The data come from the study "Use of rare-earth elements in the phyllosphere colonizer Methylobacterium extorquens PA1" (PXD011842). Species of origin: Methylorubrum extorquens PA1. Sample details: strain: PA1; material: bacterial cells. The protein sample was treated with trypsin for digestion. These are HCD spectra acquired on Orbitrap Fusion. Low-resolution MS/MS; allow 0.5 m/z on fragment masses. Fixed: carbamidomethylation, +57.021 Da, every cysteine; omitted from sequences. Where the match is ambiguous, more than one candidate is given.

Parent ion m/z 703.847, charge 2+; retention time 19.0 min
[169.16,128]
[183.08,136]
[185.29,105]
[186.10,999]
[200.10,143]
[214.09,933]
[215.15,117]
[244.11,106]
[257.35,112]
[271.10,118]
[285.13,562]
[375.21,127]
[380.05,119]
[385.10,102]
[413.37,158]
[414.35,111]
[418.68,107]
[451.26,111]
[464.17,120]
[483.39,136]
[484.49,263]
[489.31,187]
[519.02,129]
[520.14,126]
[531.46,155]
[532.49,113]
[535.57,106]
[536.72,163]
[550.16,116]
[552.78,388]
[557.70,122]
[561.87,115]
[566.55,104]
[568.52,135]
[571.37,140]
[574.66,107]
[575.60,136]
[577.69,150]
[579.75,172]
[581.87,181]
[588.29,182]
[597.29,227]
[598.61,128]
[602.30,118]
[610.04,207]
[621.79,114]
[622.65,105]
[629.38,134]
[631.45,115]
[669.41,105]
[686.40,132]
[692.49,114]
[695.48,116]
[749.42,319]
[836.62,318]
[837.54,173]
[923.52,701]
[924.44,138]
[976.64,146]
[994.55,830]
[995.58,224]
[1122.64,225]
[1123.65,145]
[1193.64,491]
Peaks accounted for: 186.10: a2, 214.09: b2, 257.35: a3, 285.13: b3, 375.21: y3, 413.37: b4, 484.49: b5, 561.87: y11 2+, 571.37: b6, 692.49: y6, 749.42: y7, 836.62: y8, 837.54: y8 iso1, 923.52: y9, 924.44: y9 iso1, 994.55: y10, 995.58: y10 iso1, 1122.64: y11, 1123.65: y11 iso1, 1193.64: y12
Matches: {"NVAQASSGTSEVTR": 0.99}
Modifications: none | Monoisotopic mass: 1405.6797 Da | Organism: Methylorubrum extorquens | Observed mass: 1405.679 Da | Residues whose order the peaks leave open: N1-V2, T9-E11, V12-R14